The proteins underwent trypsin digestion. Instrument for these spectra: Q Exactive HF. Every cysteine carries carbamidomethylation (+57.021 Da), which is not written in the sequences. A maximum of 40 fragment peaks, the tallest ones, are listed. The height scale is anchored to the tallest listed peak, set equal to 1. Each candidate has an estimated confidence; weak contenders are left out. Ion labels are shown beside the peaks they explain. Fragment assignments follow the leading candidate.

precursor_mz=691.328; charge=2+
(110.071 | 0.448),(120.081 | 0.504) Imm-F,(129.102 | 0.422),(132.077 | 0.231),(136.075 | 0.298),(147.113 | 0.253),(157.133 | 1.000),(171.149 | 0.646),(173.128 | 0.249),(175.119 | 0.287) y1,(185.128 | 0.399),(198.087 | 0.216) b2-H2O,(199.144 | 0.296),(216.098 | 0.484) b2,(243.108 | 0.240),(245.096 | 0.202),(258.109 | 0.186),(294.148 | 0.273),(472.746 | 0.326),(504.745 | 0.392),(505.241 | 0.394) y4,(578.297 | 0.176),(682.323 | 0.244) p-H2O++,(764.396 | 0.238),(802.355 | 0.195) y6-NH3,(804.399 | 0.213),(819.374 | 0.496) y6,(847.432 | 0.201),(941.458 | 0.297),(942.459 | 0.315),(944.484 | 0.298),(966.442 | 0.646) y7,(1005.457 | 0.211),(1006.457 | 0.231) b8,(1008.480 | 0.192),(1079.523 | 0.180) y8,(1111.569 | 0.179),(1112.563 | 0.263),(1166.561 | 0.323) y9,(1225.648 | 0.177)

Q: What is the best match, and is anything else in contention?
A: QSSLFQWENSR (prob. 99%)

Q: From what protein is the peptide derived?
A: Carbohydrate sulfotransferase 4 (CHST4, Q8NCG5), residues 120 to 130.

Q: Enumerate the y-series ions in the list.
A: y1, y4, y6, y7, y8 and y9.